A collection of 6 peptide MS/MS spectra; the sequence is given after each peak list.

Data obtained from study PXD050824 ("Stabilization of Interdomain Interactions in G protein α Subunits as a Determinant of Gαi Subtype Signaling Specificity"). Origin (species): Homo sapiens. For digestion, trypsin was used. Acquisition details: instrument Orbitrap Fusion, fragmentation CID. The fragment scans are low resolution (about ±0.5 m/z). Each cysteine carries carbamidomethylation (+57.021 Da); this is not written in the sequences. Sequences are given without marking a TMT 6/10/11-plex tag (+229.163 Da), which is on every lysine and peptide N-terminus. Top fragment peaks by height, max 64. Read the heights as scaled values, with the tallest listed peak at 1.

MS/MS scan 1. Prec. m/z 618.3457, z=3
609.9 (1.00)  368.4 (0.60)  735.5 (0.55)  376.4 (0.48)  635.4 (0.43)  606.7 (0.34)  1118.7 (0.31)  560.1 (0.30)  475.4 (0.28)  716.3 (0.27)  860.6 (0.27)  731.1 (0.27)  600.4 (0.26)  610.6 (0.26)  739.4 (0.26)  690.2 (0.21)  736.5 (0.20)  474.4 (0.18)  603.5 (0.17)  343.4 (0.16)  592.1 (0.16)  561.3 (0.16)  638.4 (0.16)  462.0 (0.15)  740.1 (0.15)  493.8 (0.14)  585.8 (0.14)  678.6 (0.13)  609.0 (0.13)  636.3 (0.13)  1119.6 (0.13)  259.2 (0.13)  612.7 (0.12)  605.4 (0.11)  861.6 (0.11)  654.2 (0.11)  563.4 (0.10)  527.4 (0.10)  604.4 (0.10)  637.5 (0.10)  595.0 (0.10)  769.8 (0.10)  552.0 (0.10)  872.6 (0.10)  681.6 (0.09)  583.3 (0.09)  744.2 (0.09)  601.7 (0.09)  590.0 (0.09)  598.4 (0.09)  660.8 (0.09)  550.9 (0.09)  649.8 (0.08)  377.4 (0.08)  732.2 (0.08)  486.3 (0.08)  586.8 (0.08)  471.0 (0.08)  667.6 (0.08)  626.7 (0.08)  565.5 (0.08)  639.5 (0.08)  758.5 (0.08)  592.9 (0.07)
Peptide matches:
  MDITGLSGNPYVK | 99%
Ions assigned: 376.4 = y(1) | 475.4 = y(2) | 638.4 = y(3) | 735.5 = y(4) | 368.4 = y(4)(2+) | 860.6 = b(6) | 474.4 = b(7)(2+) | 1118.7 = b(9) | 560.1 = b(9)(2+) | 739.4 = b(12)(2+) | 550.9 = b(9)-H2O(2+) | 612.7 = prec-H2O(3+) | 377.4 = y(1) 13C | 639.5 = y(3) 13C | 736.5 = y(4) 13C | 861.6 = b(6) 13C | 1119.6 = b(9) 13C

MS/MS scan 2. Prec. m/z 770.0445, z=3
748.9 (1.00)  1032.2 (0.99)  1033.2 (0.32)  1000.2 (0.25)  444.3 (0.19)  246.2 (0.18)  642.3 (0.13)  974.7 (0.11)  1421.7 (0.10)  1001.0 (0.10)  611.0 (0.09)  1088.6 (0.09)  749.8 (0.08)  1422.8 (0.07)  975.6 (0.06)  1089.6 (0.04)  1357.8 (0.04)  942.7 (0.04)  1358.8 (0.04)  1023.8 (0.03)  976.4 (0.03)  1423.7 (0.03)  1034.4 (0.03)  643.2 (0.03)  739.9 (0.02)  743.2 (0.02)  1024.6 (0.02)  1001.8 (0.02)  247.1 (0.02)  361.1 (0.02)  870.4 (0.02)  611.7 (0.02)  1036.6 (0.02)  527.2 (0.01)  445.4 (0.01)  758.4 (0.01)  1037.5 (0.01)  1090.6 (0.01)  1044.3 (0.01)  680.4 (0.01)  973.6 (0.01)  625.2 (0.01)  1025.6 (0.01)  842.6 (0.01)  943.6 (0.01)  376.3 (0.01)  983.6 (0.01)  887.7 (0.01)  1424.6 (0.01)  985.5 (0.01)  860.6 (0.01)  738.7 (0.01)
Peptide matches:
  AM(ox)GNLQIDFADPSRADDAR | 90%
Ions assigned: 246.2 = y(2) | 444.3 = y(8)(2+) | 611.0 = y(11)(2+) | 1088.6 = b(8) | 1421.7 = b(11) | 974.7 = b(16)(2+) | 1032.2 = b(17)(2+) | 1089.6 = b(8) 13C | 1422.8 = b(11) 13C

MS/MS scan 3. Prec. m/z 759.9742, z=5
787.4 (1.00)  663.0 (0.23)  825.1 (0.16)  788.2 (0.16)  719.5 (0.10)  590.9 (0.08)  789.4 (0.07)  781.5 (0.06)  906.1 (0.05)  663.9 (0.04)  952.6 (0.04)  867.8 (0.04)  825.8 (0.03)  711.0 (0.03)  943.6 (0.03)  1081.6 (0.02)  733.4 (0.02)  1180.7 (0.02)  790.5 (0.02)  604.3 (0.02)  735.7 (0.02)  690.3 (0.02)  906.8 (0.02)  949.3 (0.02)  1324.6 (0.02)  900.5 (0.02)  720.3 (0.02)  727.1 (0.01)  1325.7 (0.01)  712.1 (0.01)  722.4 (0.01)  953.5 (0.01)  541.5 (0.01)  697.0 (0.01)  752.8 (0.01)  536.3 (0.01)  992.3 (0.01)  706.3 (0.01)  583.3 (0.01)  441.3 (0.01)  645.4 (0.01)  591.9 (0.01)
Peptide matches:
  SGNSDVYENEIPGGQYTNLHFQAHSMGLGSK | 90%
Ions assigned: 787.4 = y(20)(3+) | 867.8 = y(22)(3+) | 906.1 = y(23)(3+) | 952.6 = b(7) | 1081.6 = b(8) | 663.0 = b(10)(2+) | 719.5 = b(11)(2+) | 825.1 = y(21)(3+) or b(14)(2+) | 953.5 = b(7) 13C

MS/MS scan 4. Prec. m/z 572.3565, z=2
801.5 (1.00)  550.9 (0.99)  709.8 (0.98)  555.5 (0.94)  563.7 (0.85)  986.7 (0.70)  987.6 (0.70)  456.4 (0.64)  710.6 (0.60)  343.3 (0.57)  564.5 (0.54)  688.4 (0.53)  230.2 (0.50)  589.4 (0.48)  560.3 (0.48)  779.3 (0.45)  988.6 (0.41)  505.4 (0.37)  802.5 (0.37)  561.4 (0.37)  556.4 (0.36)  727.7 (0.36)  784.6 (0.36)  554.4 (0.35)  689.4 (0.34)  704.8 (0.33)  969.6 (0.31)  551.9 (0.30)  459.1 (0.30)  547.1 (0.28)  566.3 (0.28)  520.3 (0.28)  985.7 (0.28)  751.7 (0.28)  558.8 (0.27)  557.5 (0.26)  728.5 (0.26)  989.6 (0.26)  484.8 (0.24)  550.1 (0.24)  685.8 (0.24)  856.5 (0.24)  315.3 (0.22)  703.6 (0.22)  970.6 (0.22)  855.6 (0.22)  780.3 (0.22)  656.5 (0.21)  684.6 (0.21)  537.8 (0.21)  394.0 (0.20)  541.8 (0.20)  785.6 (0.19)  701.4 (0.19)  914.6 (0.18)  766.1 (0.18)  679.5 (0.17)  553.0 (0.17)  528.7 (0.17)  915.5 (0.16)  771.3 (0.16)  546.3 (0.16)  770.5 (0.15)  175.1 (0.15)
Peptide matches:
  LLVTQANR | 99%
Ions assigned: 175.1 = y(1) | 589.4 = y(5) | 688.4 = y(6) | 801.5 = y(7) | 343.3 = b(1) | 456.4 = b(2) | 555.5 = b(3) | 656.5 = b(4) | 784.6 = b(5) | 855.6 = b(6) | 969.6 = b(7) | 315.3 = a(1) | 563.7 = prec-H2O(2+) | 556.4 = b(3) 13C | 785.6 = b(5) 13C | 802.5 = y(7) 13C | 970.6 = b(7) 13C

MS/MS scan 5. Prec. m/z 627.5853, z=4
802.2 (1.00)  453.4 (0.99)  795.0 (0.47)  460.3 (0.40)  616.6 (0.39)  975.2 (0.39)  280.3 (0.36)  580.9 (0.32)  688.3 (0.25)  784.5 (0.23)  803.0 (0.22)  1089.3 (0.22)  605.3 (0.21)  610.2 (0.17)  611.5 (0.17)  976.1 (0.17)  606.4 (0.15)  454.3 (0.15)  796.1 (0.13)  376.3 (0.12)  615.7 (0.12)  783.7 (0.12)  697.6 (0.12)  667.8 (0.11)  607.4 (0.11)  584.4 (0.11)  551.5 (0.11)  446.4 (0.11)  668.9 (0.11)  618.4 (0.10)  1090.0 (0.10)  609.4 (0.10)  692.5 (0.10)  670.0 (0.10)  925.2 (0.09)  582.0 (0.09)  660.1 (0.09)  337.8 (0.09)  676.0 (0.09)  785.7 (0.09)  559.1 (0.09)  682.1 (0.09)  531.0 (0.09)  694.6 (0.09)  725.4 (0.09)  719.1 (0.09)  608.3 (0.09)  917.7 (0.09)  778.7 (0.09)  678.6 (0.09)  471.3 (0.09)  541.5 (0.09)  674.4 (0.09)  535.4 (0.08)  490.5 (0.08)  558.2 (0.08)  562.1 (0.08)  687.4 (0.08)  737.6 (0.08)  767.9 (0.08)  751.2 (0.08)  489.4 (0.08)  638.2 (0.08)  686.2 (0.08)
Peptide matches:
  RVSFADPIYQAGLADDIDRR | 99%
Ions assigned: 446.4 = y(3) | 280.3 = y(4)(2+) | 674.4 = y(5) | 551.5 = y(10)(2+) | 615.7 = y(11)(2+) | 802.2 = y(14)(2+) | 453.4 = b(6)(2+) | 767.9 = b(12)(2+) | 917.7 = b(15)(2+) | 975.2 = b(16)(2+) | 1089.3 = b(18)(2+)

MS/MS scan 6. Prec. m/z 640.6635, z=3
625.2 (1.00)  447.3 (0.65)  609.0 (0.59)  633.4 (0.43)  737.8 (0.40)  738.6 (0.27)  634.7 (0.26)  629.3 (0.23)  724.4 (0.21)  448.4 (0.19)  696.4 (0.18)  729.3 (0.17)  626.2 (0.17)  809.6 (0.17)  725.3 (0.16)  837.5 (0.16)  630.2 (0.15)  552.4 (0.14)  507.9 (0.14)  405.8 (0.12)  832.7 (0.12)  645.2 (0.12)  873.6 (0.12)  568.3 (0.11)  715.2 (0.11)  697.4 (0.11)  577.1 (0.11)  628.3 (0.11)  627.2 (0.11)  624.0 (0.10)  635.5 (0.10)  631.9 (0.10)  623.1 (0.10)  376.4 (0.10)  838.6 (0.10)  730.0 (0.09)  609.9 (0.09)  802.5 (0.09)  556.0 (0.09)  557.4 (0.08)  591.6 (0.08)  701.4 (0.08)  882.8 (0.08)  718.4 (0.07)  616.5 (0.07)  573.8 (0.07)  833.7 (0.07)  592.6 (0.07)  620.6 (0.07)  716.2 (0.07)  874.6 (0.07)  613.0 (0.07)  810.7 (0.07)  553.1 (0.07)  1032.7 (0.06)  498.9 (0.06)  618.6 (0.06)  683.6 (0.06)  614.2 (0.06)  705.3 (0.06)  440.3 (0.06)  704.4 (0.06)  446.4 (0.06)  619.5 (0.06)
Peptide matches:
  EFAFLCNLQQHQR | 90%
Ions assigned: 440.3 = y(3) | 568.3 = y(4) | 724.4 = b(4) | 837.5 = b(5) | 613.0 = b(8)(2+) | 809.6 = b(11)(2+) | 873.6 = b(12)(2+) | 696.4 = y(5) or a(4) | 634.7 = prec-H2O(3+) | 838.6 = b(5) 13C